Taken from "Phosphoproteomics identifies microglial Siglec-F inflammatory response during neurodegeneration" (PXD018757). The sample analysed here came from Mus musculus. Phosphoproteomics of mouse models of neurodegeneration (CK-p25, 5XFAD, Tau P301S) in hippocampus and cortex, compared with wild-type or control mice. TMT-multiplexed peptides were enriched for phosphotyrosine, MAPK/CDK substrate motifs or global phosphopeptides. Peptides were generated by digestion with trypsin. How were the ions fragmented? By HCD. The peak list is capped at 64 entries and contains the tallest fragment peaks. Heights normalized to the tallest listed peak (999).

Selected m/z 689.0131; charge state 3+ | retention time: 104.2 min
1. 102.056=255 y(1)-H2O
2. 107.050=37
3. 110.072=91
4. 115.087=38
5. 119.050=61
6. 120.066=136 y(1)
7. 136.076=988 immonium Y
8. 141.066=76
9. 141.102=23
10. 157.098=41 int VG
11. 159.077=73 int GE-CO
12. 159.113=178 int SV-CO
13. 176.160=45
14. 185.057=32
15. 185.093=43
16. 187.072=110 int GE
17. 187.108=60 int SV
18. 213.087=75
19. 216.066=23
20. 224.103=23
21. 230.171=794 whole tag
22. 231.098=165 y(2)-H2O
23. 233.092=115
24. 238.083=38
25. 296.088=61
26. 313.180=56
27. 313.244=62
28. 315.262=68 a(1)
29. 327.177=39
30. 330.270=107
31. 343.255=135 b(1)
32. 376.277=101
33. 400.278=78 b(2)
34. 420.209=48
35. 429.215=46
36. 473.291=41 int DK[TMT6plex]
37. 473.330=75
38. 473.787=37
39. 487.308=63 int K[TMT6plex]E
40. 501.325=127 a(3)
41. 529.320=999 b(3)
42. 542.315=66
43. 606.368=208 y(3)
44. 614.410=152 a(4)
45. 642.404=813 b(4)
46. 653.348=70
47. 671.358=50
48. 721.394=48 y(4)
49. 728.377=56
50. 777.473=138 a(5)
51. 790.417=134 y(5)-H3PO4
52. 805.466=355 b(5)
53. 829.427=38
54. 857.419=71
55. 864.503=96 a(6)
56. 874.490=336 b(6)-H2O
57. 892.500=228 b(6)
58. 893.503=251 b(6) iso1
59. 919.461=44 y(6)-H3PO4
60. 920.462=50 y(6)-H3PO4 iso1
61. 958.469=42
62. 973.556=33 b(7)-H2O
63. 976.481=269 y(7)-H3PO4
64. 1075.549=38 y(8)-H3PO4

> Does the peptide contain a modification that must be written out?
Yes - a TMT 6/10/11-plex tag on the N-terminus, phosphorylation on S10 and a TMT 6/10/11-plex tag on K12.

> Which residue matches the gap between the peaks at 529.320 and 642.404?
The gap comes to 113.084. The residue that fits is leucine or isoleucine (L/I), residue mass 113.084.

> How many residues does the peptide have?
Peptide length = 14 residues.

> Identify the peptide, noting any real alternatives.
#1 [TMT6plex]-LGELYSVGES[Phospho]DK[TMT6plex]ET (0.99)

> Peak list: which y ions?
y1, y3 and y4.

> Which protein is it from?
Cadherin-8 (Cdh8, P97291), residues 786 to 799.